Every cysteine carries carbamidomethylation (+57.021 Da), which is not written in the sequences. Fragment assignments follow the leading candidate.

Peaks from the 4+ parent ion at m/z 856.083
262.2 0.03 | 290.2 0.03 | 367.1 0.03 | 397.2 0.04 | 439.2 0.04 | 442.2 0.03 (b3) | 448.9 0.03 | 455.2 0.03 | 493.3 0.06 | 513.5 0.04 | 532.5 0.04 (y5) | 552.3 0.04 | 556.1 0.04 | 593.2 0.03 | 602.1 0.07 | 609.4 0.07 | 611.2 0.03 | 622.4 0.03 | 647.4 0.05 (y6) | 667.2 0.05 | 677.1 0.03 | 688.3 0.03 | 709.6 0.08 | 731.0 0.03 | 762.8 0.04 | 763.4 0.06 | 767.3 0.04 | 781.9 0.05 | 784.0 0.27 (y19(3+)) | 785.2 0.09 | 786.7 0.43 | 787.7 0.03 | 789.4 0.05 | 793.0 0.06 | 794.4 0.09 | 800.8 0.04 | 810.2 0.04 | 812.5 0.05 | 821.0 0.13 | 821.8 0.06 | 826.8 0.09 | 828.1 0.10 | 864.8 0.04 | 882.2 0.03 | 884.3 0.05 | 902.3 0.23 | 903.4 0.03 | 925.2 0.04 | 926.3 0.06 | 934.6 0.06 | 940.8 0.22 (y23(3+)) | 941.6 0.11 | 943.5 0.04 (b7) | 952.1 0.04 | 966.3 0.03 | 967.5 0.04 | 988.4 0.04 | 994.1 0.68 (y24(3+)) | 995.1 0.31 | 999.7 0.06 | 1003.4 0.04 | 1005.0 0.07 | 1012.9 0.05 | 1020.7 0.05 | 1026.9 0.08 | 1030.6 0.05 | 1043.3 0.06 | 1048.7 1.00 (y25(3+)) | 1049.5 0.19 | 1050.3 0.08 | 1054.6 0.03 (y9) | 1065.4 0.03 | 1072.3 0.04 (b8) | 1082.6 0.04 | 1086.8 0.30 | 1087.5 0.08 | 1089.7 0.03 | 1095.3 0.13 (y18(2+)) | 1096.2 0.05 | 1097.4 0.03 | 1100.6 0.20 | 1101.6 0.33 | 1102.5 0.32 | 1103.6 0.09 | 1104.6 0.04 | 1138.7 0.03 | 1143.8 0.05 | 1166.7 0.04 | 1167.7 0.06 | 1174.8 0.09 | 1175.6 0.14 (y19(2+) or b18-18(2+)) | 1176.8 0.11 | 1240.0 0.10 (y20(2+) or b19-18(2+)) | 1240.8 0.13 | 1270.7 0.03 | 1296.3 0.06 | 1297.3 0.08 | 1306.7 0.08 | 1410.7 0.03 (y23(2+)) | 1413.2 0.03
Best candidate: YDYCDILECEEECM(+15.99)HCSGEN(+0.98)YDGKISK
Match confidence: 90%
PTMs: oxidation on M14 and deamidation on N20
Molecular formula: C139H205N35O56S5
Calculated monoisotopic mass: 3420.2873 Da
Matched intensity: 30%
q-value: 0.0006
Taxon: Homo sapiens
Measured neutral mass: 3420.303 Da
Residues whose order the peaks leave open: Y1-D2, D5-L7, E10-G18, E19-Y21, G23-K27

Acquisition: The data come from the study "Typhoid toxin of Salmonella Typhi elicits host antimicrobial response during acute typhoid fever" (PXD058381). Sample species: Homo sapiens. Digestion enzyme: trypsin. MS2 spectra: CID, acquired on LTQ Orbitrap Elite. Fragments were measured at unit resolution, so match them within 0.5 m/z.